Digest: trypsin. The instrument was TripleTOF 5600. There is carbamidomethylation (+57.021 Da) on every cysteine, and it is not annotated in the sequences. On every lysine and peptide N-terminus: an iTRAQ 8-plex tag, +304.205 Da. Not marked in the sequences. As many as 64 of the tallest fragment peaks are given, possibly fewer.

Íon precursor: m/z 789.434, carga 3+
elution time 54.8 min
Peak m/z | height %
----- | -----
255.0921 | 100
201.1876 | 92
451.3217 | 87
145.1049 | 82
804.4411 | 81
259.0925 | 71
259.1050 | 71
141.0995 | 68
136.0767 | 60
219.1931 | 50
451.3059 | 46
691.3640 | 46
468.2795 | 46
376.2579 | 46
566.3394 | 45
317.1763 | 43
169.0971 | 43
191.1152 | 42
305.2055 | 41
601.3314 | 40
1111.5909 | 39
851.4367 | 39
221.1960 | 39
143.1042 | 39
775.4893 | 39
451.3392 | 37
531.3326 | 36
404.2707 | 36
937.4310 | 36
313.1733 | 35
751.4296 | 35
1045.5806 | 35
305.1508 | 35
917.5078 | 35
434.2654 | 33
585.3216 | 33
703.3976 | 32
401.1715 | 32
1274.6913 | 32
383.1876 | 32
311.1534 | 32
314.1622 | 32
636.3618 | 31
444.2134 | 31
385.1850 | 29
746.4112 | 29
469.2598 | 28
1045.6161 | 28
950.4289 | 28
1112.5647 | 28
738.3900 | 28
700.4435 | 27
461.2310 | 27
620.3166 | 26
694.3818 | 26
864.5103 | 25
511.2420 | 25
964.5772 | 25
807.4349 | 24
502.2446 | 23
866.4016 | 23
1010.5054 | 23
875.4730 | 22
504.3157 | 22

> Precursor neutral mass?
2365.280 Da, where the mass equals 3 times (m/z − 1.00728).

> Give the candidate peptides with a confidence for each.
GEEALLAGAVGMVLANDK (prob. 99%)

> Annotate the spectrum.
451.3217: y1, 566.3394: y2, 620.3166: b3, 691.3640: b4, 751.4296: y4, 804.4411: b5, 864.5103: y5, 917.5078: b6, 1045.5806: b8

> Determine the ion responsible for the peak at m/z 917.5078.
Assignment for m/z 917.5078: b6, i.e. the first 6 residues (GEEALL), charge 1+.

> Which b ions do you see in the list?
b3, b4, b5, b6 and b8.

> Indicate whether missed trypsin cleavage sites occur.
No missed cleavages.

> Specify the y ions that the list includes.
y1, y2, y4 and y5.